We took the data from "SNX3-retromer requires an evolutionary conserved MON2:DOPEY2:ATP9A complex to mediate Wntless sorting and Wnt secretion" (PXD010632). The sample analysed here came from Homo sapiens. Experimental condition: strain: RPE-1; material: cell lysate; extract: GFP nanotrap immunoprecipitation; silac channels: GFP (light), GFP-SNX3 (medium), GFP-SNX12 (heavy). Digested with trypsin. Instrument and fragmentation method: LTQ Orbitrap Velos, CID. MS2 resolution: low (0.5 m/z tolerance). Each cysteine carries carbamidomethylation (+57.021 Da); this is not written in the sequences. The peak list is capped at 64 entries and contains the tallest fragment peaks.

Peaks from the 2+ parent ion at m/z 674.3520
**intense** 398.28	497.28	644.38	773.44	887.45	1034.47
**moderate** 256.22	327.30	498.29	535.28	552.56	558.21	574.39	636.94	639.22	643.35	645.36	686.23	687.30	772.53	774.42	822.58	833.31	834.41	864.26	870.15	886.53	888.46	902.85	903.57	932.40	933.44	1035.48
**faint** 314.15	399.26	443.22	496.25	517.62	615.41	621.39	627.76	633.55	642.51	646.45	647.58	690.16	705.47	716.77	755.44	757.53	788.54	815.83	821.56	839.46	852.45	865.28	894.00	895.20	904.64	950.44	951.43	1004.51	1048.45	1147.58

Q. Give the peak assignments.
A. 256.22 (y2 +AR[Label:13C(6)15N(4)]) | 327.30 (y3 +A) | 398.28 (y4 +A) | 497.28 (y5 +V) | 644.38 (y6 +F) | 773.44 (y7 +E) | 887.45 (y8 +N) | 1034.47 (y9 +F) | 1147.58 (y10 +L) | 574.39 (y10++) | 314.15 (b3 +EAL) | 950.44 (b8) | 755.44 (y7-H2O) | 443.22 (b4-H2O) | 558.21 (b5-NH3) | 686.23 (b6-H2O) | 833.31 (b7-H2O) | 932.40 (b8-H2O) | 1004.51 (b9-NH3) | 399.26 (y4 isotope) | 498.29 (y5 isotope) | 645.36 (y6 isotope) | 774.42 (y7 isotope) | 888.46 (y8 isotope) | 1035.48 (y9 isotope)

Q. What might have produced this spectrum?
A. EALFNEFVAAAR[Label:13C(6)15N(4)], probability 99%